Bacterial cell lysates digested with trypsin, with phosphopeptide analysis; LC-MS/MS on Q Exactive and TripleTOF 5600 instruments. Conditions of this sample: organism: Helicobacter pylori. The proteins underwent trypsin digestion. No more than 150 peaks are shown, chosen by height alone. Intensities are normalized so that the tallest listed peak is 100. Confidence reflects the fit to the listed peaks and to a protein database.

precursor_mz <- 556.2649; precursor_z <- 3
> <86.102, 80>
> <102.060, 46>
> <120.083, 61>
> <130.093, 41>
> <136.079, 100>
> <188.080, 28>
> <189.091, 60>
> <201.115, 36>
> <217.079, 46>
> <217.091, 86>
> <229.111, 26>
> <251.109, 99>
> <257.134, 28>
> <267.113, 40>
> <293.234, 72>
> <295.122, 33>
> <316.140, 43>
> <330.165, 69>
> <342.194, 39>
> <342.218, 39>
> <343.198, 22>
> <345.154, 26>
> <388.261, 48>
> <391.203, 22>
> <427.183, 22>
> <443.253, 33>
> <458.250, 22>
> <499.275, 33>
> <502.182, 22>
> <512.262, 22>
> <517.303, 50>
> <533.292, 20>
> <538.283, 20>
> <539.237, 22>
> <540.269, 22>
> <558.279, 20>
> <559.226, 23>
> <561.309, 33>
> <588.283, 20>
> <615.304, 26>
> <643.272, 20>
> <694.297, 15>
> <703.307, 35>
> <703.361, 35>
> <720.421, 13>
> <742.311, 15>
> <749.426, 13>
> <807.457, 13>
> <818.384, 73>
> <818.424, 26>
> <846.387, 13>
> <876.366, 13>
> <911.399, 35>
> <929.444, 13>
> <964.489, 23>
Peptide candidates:
* SEILDYQDGEEAGIK 0.99
Molecular formula: C71H111N17O29 | Calculated mass: 1665.7734 Da | Intensity explained: 27% | Cleavages seen: 8 of 14 | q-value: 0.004 | Protein: Peptide chain release factor 2 (prfB, P55999) | Observed mass: 1665.773 Da | Residues whose order the peaks leave open: S1-E2, Y6-Q7, G9-E10, A12-K15
Ion assignments:
a2 189.091
b2 217.079
b3 330.165
y4 388.261
b4 443.253
y5-H2O 499.275
y5 517.303
b5-H2O 540.269
b5 558.279
b6-H2O 703.307
y7 703.361
y8 818.384
y9-NH3 929.444